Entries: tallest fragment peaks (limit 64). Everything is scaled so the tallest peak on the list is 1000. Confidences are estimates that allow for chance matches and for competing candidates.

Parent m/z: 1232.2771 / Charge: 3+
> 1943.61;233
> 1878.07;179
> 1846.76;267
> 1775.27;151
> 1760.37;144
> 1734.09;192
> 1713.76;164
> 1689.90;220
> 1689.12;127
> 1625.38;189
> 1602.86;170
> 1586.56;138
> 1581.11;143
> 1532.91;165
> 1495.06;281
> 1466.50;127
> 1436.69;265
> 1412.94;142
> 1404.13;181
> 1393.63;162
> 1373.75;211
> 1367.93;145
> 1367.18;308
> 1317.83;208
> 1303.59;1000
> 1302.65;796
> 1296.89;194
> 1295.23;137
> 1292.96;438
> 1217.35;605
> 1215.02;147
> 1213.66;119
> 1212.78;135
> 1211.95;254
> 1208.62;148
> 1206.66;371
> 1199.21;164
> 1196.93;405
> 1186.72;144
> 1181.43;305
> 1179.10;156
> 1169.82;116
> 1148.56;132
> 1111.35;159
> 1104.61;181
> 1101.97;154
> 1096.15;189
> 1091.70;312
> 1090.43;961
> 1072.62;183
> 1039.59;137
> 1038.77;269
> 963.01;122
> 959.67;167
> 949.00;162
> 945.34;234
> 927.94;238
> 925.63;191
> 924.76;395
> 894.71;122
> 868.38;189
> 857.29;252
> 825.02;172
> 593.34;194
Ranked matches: not identified
Measured neutral mass: 3693.809 Da

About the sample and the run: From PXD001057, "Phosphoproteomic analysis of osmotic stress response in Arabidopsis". organism=Arabidopsis thaliana. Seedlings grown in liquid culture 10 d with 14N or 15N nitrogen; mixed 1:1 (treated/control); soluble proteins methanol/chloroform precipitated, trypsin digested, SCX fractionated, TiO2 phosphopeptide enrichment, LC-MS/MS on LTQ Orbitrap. The instrument used was LTQ Orbitrap. Low-resolution MS/MS; allow 0.5 m/z on fragment masses.